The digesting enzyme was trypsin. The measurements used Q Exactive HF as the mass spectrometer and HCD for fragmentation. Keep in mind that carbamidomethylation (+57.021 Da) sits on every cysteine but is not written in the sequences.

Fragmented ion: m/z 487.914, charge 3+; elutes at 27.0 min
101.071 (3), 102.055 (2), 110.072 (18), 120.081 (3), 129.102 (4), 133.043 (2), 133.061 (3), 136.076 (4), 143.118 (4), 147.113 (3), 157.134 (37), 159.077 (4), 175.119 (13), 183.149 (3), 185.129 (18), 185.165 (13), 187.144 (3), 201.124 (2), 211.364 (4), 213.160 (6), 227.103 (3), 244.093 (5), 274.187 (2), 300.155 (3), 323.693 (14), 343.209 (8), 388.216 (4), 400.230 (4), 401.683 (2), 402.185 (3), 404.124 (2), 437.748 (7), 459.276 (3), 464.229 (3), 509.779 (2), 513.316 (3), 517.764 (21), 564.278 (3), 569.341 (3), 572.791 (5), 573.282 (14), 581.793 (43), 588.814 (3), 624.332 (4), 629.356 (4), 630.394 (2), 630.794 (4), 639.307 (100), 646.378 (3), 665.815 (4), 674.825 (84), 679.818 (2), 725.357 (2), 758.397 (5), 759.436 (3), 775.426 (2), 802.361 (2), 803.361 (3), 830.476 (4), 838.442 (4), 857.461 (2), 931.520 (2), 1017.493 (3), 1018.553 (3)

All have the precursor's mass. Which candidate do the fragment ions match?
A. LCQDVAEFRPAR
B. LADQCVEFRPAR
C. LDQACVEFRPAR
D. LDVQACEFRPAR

(B)
The b and y ions that match come to 8 for A, 13 for B, 9 for C and 7 for D.

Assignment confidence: very strong
Matched peaks: imm. Q = 101.071, imm. E = 102.055, imm. F = 120.081, imm. C(cam) = 133.043, a_2 = 157.134, y_1 = 175.119, b_2 = 185.129, int(DQ) = 244.093, b_3 = 300.155, y_5^2 = 323.693, y_3 = 343.209, y_6^2 = 388.216, int(DQC) = 404.124, y_7^2 = 437.748, y_8^2 = 517.764, y_9-H2O^2 = 572.791, y_9-NH3^2 = 573.282, y_9^2 = 581.793, y_5-NH3 = 629.356, y_10-NH3^2 = 630.794, y_10^2 = 639.307, y_5 = 646.378, y_11-H2O^2 = 665.815, y_11^2 = 674.825, y_6-NH3 = 758.397, y_6 = 775.426, y_7-NH3 = 857.461, y_8-NH3 = 1017.493